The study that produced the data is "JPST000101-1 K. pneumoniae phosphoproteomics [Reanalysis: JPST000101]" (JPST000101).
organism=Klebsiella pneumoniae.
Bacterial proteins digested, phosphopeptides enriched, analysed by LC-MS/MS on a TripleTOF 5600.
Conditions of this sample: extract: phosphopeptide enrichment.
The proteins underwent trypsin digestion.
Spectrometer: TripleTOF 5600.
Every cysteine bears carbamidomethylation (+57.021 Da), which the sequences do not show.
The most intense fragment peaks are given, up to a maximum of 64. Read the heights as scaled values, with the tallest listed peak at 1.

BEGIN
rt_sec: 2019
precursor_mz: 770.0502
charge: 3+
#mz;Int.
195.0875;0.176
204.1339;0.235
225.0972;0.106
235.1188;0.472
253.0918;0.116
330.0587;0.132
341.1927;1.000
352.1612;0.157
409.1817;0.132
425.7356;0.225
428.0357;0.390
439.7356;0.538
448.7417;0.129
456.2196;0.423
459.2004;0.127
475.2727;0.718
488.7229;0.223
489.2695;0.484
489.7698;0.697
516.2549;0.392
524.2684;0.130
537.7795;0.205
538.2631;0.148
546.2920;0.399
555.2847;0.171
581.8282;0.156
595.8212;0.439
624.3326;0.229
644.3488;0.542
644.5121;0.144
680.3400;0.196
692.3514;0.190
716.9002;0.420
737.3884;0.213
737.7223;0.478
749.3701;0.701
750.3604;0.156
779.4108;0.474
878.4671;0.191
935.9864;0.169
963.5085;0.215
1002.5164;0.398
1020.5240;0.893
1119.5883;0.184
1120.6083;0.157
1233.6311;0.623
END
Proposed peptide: FERT[Phospho]KPHVNVGTIGHVDHGK (0.99)
PTMs: phosphorylation on T4 | Molecular formula: C98H155N32O31P | Monoisotopic mass: 2307.1274 Da | Precursor mass error: +0.6 ppm | Bonds covered: 11 of 19 | Source protein: Elongation factor Tu (tufA, A6TEX7) | Position in protein: 6-25 | Organism: Klebsiella pneumoniae
Fragment matches: 195.0875 (int. GH) | 204.1339 (y2) | 225.0972 (int. DH-CO) | 235.1188 (int. PH) | 253.0918 (int. DH) | 341.1927 (y3) | 352.1612 (int. HVD) | 409.1817 (int. GHVD) | 439.7356 (b7-H3PO4++) | 456.2196 (y4) | 488.7229 (b7++) | 489.2695 (b8-H3PO4++) | 516.2549 (b4-H3PO4) | 538.2631 (b8++) | 546.2920 (b9-H3PO4++) | 555.2847 (y5) | 595.8212 (b10-H3PO4++) | 624.3326 (b11-H3PO4++) | 644.3488 (b5-H3PO4) | 692.3514 (y6) | 737.3884 (prec-H3PO4+++) | 737.7223 (prec-H3PO4+++ isotope) | 749.3701 (y7) | 878.4671 (b7-H3PO4) | 963.5085 (y9) | 1002.5164 (y10-H2O) | 1020.5240 (y10) | 1119.5883 (y11) | 1233.6311 (y12)